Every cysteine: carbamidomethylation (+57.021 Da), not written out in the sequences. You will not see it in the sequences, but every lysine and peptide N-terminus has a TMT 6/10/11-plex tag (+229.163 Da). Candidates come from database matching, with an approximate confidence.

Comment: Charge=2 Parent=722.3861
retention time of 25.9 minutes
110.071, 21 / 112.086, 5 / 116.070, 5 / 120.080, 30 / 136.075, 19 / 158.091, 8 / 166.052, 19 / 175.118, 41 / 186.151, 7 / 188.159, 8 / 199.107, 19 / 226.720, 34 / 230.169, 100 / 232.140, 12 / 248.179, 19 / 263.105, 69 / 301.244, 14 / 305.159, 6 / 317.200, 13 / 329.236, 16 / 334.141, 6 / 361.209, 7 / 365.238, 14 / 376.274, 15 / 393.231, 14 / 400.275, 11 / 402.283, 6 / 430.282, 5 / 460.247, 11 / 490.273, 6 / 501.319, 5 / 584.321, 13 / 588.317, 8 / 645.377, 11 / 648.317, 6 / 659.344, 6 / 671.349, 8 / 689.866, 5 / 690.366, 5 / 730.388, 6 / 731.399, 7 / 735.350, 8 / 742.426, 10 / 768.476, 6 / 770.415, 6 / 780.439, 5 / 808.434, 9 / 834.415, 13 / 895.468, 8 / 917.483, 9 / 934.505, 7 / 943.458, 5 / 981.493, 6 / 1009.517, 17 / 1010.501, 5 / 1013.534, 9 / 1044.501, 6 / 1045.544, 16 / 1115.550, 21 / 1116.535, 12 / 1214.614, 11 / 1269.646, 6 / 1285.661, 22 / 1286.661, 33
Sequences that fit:
1. VATGSYSNLFR 0.90
Chemical formula: C62[13C]4H103N16[15N]O19; Calculated monoisotopic mass: 1442.7721 Da; Precursor mass error: -10.0 ppm; Matched intensity: 40%; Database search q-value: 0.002; Neutral mass: 1442.758 Da
Labelled peaks: 230.17 [cleaved tag], 175.12 [y(1)], 120.08 [imm. F], 1115.55 [y(10)], 136.08 [imm. Y], 1009.52 [b(8)], 329.24 [b(1)], 301.24 [a(1)], 1116.54 [y(10) isotope], 645.38 [b(5)], 400.28 [b(2)], 808.43 [b(6)], 158.09 [y(1)-17], 895.47 [b(7)], 1044.50 [y(9)], 1269.65 [b(10)], 305.16 [y(2)-17], 943.46 [y(8)], 112.09 [imm. R-17], 780.44 [a(6)], 501.32 [b(3)]

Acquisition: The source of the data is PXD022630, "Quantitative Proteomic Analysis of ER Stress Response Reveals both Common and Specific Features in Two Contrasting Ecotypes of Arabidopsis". This sample is of Arabidopsis thaliana origin. Conditions of this sample: material: whole seedlings. The proteins underwent trypsin digestion. Fragmentation: HCD; instrument: Q Exactive.